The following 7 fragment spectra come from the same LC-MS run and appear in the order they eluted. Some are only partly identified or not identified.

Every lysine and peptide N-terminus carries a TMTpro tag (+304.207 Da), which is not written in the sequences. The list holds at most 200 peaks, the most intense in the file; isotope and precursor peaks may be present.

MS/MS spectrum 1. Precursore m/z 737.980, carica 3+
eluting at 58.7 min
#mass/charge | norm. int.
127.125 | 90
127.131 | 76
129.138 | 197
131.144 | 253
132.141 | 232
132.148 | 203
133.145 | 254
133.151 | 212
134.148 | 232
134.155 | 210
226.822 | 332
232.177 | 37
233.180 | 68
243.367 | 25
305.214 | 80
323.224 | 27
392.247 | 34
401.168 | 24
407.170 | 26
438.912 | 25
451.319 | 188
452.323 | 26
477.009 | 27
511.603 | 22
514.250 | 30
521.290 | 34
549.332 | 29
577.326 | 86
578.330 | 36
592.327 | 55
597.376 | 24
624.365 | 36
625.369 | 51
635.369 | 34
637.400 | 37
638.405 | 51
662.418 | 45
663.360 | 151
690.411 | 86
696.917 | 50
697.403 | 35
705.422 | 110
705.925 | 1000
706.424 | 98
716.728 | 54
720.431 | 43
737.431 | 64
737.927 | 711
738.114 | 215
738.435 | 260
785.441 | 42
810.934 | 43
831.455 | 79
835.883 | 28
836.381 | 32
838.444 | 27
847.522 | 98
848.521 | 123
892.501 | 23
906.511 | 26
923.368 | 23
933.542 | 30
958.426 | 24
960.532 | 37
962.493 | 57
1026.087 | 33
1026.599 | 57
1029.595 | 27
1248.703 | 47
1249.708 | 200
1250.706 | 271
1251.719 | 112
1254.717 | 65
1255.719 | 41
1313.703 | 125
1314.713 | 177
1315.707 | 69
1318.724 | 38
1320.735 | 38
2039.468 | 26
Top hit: ESAAPAMPGHDGMGGMGGM[Oxidation]M - 50% or ESAAPAMPGHDGMGGMGGMM[Oxidation] - 35% or ESAAPAMPGHDGMGGM[Oxidation]GGMM - 5%
From protein: Chaperonin GroEL (groEL, Q6MRI1)
Fragment ions under the best match: 133.145 tag reporter; 131.144 tag reporter; 132.141 tag reporter; 134.148 tag reporter; 133.151 tag reporter; 134.155 tag reporter; 132.148 tag reporter; 129.138 tag reporter; 663.360 b4; 127.125 tag reporter; 305.214 tag ion; 831.455 b6; 127.131 tag reporter; 962.493 b7; 592.327 b3; 521.290 b2; 635.369 a4; 836.381 b15^2+ isotope; 835.883 b15^2+; 958.426 b18^2+

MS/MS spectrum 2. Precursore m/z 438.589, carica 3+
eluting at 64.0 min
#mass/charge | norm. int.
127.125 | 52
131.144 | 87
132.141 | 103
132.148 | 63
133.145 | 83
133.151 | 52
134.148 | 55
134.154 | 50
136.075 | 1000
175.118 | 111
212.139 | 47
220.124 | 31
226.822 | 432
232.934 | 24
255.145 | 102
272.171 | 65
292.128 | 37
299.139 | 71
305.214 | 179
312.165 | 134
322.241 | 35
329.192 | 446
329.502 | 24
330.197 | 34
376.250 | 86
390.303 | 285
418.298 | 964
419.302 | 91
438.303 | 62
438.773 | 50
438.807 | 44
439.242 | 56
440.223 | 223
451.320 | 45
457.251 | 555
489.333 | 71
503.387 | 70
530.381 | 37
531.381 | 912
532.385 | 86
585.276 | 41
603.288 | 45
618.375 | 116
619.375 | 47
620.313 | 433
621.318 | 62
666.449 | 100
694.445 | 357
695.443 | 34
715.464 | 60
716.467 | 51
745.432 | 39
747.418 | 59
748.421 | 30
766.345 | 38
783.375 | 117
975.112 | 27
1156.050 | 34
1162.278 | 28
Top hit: ILYYQGPR - 99%
Calculated mass: 1312.7464 Da
From protein: PA14 domain-containing protein (Bd3184, Q6MIH4)
Fragment ions: 136.075 imm. Y; 418.298 b1; 531.381 b2; 457.251 y4; 329.192 y3; 620.313 y5; 694.445 b3; 390.303 a1; 440.223 y4-NH3; 305.214 tag ion; 312.165 y3-NH3; 783.375 y6; 175.118 y1; 132.141 tag reporter; 255.145 y2-NH3; 666.449 a3; 419.302 b1 isotope; 131.144 tag reporter; 532.385 b2 isotope; 133.145 tag reporter; 503.387 a2; 272.171 y2; 132.148 tag reporter; 621.318 y5 isotope; 439.242 y4-H2O; 134.148 tag reporter; 133.151 tag reporter; 127.125 tag reporter; 134.154 tag reporter; 603.288 y5-NH3; 766.345 y6-NH3; 292.128 internal YQ; 330.197 y3 isotope; 695.443 b3 isotope

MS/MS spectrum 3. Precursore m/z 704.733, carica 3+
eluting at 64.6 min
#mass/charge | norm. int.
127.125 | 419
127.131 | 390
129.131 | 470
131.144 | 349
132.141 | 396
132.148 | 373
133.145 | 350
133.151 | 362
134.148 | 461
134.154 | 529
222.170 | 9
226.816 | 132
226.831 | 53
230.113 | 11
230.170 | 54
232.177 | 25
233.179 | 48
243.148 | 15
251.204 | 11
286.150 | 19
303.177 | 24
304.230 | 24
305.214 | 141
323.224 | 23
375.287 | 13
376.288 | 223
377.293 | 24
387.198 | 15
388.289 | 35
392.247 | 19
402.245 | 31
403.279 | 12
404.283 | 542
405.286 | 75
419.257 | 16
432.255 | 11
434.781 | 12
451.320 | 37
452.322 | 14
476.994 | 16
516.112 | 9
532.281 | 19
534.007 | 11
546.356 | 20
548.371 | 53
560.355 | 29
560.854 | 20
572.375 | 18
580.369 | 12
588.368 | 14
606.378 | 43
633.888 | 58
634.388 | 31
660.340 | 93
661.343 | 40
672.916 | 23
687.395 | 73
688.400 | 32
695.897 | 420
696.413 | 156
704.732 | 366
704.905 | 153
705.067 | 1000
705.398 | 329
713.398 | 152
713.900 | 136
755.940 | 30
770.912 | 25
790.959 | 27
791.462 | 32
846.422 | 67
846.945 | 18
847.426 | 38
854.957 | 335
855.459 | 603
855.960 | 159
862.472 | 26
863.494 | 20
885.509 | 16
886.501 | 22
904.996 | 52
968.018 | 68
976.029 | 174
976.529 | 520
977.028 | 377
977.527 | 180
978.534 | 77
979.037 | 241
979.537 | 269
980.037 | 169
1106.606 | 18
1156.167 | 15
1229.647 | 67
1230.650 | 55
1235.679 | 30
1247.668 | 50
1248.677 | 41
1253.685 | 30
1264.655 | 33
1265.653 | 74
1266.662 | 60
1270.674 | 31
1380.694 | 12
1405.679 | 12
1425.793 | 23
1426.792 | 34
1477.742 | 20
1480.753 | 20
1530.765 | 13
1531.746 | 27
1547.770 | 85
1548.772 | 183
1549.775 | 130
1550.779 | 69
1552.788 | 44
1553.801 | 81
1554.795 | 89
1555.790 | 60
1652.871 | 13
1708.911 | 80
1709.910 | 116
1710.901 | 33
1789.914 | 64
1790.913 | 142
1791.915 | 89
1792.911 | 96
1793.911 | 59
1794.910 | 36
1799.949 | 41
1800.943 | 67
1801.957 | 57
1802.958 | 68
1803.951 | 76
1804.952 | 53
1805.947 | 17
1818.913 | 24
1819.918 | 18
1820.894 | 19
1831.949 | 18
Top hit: VPADKFWGAQTQR - 99%
Calculated mass: 2111.1773 Da
From protein: Fumarate hydratase class II (fumC, Q6MNE0)
Fragment ions: 855.459 y12^2+ isotope; 404.283 b1; 134.154 tag reporter; 129.131 tag reporter; 134.148 tag reporter; 127.125 tag reporter; 132.141 tag reporter; 127.131 tag reporter; 132.148 tag reporter; 704.732 precursor^3+; 133.151 tag reporter; 133.145 tag reporter; 131.144 tag reporter; 854.957 y12^2+; 376.288 a1; 855.960 y12^2+ 2nd isotope; 713.398 y9^2+; 305.214 tag ion; 713.900 y9^2+ isotope; 1709.910 y12 isotope; 660.340 y6; 1708.911 y12; 405.286 b1 isotope; 687.395 b4; 846.422 y7; 633.888 b6^2+; 661.343 y6 isotope; 847.426 y7 isotope; 1426.792 y9 isotope; 1710.901 y12 2nd isotope; 791.462 b9^2+ isotope; 688.400 b4 isotope; 634.388 b6^2+ isotope; 560.355 b5^2+; 790.959 b9^2+; 770.912 y10^2+; 303.177 y2; 377.293 a1 isotope; 1425.793 y9; 863.494 internal PADKF; 560.854 b5^2+ isotope; 286.150 y2-NH3; 532.281 y4; 572.375 b3; 387.198 y3-NH3

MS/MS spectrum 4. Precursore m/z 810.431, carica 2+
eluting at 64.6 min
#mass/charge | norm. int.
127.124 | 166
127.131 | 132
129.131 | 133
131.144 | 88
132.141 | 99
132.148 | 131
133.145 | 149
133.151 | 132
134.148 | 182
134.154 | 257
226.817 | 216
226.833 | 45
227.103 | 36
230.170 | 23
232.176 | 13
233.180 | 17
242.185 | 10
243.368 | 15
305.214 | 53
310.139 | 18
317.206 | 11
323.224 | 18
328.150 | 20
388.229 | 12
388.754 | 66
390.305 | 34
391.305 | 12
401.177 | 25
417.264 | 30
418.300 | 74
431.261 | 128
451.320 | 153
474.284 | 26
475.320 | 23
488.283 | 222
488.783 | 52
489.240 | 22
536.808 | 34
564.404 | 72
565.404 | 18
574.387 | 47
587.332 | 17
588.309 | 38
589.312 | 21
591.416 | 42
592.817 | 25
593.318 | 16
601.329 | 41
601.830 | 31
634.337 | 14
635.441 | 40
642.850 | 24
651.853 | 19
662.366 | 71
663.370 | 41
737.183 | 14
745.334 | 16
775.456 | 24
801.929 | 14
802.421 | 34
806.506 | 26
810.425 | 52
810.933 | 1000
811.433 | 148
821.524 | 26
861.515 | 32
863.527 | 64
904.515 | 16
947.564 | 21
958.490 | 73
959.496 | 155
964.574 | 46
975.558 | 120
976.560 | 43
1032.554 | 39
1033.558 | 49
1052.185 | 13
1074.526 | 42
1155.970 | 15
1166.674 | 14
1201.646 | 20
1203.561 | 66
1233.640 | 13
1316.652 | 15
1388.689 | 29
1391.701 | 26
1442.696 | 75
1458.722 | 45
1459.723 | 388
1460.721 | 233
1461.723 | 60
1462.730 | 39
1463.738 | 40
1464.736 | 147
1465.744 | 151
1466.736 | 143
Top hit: IEDLQEVANER - 90%
Calculated mass: 1618.8487 Da
From protein: Ribonuclease Y 2 (rny2, Q6ML54)
Fragment ions: 134.154 tag reporter; 134.148 tag reporter; 127.124 tag reporter; 133.145 tag reporter; 129.131 tag reporter; 133.151 tag reporter; 127.131 tag reporter; 132.148 tag reporter; 132.141 tag reporter; 131.144 tag reporter; 418.300 b1; 958.490 y8; 662.366 b3; 305.214 tag ion; 810.425 precursor^2+; 1033.558 b6 isotope; 663.370 b3 isotope; 1032.554 b6; 588.309 y5; 390.305 a1; 401.177 y3-NH3; 775.456 b4; 489.240 y4; 589.312 y5 isotope; 801.929 precursor-NH3^2+; 391.305 a1 isotope

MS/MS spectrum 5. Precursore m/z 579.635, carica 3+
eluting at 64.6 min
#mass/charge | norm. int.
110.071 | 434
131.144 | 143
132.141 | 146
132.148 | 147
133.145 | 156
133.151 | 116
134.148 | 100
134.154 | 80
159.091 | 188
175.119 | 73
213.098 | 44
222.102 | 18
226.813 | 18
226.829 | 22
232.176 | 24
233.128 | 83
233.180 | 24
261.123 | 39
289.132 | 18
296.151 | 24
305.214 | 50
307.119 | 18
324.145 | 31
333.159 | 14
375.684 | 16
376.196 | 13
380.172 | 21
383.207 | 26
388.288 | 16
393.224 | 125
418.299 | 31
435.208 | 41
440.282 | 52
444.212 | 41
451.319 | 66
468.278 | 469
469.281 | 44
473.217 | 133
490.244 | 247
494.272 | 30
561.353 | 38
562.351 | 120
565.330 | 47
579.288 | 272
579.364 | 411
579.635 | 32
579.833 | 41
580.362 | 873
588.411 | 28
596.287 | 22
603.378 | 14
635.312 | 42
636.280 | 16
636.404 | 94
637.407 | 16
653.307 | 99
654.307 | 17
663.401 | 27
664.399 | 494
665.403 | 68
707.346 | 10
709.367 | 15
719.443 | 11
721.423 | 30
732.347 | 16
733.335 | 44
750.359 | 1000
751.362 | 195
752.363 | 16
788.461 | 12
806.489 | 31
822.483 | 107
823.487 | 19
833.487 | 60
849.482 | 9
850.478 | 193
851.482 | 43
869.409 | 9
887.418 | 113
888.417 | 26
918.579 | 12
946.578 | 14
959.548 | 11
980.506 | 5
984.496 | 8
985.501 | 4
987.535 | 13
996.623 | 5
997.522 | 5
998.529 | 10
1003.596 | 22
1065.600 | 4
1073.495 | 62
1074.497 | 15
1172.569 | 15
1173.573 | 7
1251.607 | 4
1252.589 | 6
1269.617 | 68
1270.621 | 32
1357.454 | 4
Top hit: YPVWHPYPSMR - 99%
Calculated mass: 1735.8829 Da
From protein: Uncharacterized protein (Bd2726, Q6MJP4)
Fragment ions: 750.359 y6; 664.399 b3; 468.278 b1; 110.071 imm. H; 490.244 y4; 751.362 y6 isotope; 850.478 b4; 159.091 imm. W; 133.145 tag reporter; 132.148 tag reporter; 132.141 tag reporter; 131.144 tag reporter; 473.217 y4-NH3; 133.151 tag reporter; 887.418 y7; 822.483 a4; 134.148 tag reporter; 653.307 y5; 636.404 a3; 233.128 internal PY-CO; 134.154 tag reporter; 175.119 y1; 665.403 b3 isotope; 1269.617 y10; 1073.495 y8; 440.282 a1; 305.214 tag ion; 565.330 b2; 469.281 b1 isotope; 733.335 y6-NH3; 851.482 b4 isotope; 635.312 y10^2+; 444.212 y7^2+; 435.208 y7-H2O^2+; 261.123 internal PY; 579.635 precursor^3+; 1270.621 y10 isotope; 324.145 internal WH; 494.272 b5^2+; 888.417 y7 isotope; 383.207 internal PVW; 296.151 internal WH-CO; 823.487 a4 isotope; 289.132 y2-NH3; 654.307 y5 isotope; 752.363 y6 2nd isotope; 636.280 y5-NH3; 375.684 y6^2+; 732.347 y6-H2O; 637.407 a3 isotope; 1074.497 y8 isotope; 1172.569 y9; 987.535 b5; 869.409 y7-H2O; 1173.573 y9 isotope; 1252.589 y10-NH3; 1251.607 y10-H2O

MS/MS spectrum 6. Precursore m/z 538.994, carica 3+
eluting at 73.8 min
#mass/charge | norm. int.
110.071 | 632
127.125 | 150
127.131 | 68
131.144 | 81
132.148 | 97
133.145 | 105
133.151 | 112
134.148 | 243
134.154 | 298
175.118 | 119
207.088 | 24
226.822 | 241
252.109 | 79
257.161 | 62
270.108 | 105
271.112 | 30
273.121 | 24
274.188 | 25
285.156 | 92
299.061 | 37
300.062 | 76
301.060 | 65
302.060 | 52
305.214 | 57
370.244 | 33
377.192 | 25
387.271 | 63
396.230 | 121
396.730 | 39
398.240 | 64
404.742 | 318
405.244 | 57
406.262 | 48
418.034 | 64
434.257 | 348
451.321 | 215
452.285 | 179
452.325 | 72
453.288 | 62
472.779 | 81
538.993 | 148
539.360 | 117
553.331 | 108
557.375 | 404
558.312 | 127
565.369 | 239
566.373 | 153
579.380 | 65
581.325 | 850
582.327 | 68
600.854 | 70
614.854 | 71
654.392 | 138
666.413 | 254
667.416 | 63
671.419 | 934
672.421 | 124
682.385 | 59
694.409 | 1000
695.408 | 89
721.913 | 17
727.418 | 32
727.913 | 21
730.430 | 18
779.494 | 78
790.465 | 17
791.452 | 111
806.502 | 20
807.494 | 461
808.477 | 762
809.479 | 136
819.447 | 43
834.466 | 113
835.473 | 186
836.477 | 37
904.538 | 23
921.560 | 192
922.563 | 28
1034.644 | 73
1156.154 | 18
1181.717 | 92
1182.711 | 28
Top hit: EFLIHNGLLVR - 99%
Calculated mass: 1613.9578 Da
From protein: Predicted Zn-dependent protease (Bd0700, Q6MPY8)
Fragment ions: 694.409 b3; 671.419 y6; 581.325 b2; 808.477 y7; 110.071 imm. H; 807.494 b4; 557.375 y5; 434.257 b1; 404.742 y7^2+; 134.154 tag reporter; 666.413 a3; 134.148 tag reporter; 921.560 y8; 127.125 tag reporter; 538.993 precursor^3+; 654.392 y6-NH3; 809.479 y7 isotope; 558.312 b7^2+; 672.421 y6 isotope; 396.230 y7-NH3^2+; 175.118 y1; 133.151 tag reporter; 791.452 y7-NH3; 553.331 a2; 133.145 tag reporter; 132.148 tag reporter; 1181.717 y10; 285.156 internal NGL; 695.408 b3 isotope; 131.144 tag reporter; 472.779 b5^2+; 252.109 internal HN; 779.494 a4; 1034.644 y9; 614.854 b8^2+; 127.131 tag reporter; 582.327 b2 isotope; 398.240 internal NGLL; 387.271 y3; 667.416 a3 isotope; 257.161 y2-NH3; 305.214 tag ion; 405.244 y7^2+ isotope; 406.262 a1; 396.730 y7-NH3^2+ isotope; 370.244 y3-NH3; 922.563 y8 isotope; 1182.711 y10 isotope; 274.188 y2; 904.538 y8-NH3

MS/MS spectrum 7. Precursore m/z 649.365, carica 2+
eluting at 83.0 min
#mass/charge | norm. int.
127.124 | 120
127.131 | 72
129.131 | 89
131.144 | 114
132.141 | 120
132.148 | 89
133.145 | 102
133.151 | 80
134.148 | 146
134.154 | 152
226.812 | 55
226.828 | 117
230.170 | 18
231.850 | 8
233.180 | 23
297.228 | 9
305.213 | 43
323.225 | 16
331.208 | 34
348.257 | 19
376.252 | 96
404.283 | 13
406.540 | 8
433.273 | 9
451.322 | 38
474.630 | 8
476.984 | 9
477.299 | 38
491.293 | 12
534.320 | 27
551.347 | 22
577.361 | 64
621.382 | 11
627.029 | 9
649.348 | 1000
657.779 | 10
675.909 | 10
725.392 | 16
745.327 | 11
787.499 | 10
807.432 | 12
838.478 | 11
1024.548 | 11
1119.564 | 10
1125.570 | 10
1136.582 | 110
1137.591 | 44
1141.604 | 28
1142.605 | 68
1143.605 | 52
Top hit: WSFLEGVR - 90%
Calculated mass: 1296.7151 Da
From protein: Glycosyltransferase (Bd0713, Q6MPX5)
Fragment ions: 134.154 tag reporter; 134.148 tag reporter; 132.141 tag reporter; 127.124 tag reporter; 131.144 tag reporter; 133.145 tag reporter; 132.148 tag reporter; 129.131 tag reporter; 133.151 tag reporter; 127.131 tag reporter; 305.213 tag ion; 331.208 y3; 725.392 b3; 807.432 y7; 491.293 b1; 838.478 b4; 1024.548 b6

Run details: Sampled organism(s): Bdellovibrio bacteriovorus HD100. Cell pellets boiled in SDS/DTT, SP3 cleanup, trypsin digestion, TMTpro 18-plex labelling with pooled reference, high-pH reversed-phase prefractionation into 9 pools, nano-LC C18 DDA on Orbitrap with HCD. Proteolysis was carried out with trypsin. Recorded on Orbitrap Fusion Lumos.